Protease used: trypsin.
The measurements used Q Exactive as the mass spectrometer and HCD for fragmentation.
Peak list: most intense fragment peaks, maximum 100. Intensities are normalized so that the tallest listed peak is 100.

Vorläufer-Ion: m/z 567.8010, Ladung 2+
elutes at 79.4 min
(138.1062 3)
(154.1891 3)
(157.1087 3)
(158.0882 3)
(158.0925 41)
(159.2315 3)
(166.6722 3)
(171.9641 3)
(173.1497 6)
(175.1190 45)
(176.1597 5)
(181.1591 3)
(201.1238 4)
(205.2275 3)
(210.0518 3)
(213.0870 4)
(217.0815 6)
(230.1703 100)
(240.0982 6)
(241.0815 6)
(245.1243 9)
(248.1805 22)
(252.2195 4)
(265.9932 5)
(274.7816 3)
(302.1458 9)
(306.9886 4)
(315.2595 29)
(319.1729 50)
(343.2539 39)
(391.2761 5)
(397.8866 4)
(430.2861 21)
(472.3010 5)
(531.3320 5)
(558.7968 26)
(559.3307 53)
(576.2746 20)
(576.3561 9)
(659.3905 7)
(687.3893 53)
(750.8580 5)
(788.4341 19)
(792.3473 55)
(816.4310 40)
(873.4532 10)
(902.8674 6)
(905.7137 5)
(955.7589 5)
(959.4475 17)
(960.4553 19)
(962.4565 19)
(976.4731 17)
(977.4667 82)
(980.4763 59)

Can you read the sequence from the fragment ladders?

The precursor's neutral mass is 1133.587 Da, given m/z 567.8010 and charge 2+.

Here is the y series, read from the C-terminus and starting from water plus a proton (19.018):
y1 175.1190: +156.1012 = R
y3 319.1729: +144.0539 = a gap that could be G + S
y5 576.2746: +257.1017 = a gap that could be A + W, or C(+57.02) + P, or E + Q
y7 792.3473: +216.0727 = a gap that could be D + T, or E + S
Step from the final y ion to the whole peptide (MH+): 342.25 = L/I with the terminal +229.16

b ions in order from the N-terminus, measured from a proton (1.007):
b1 343.2539: +342.2466 = L/I with the terminal +229.16
b2 430.2861: +87.0322 = S
b3 559.3307: +129.0446 = E
b4 687.3893: +128.0586 = Q
b5 816.4310: +129.0417 = E
b6 873.4532: +57.0222 = G
Taking water and the last b ion from MH+ leaves 243.13 = a gap that could be R + S

Between the cleavages of b 873.4532 and y 175.1190, by the precursor mass: 87.03 = S

We match the spectrum to [TMT6plex]-LSEQEGSR, calculated mass 1133.588 Da. The masses do not tell L from I, so that choice is not read from the ladders.

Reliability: very high
Assignments:
m/z 175.1190: y1
m/z 319.1729: y3
m/z 576.2746: y5
m/z 792.3473: y7
m/z 343.2539: b1
m/z 430.2861: b2
m/z 559.3307: b3
m/z 687.3893: b4
m/z 816.4310: b5
m/z 873.4532: b6
m/z 157.1087: y1-H2O
m/z 158.0925: y1-NH3
m/z 245.1243: y2-NH3
m/z 302.1458: y3-NH3
m/z 315.2595: a1
m/z 531.3320: a3
m/z 659.3905: a4
m/z 788.4341: a5
m/z 558.7968: prec-H2O++
m/z 217.0815: internal SE
m/z 230.1703: intact tag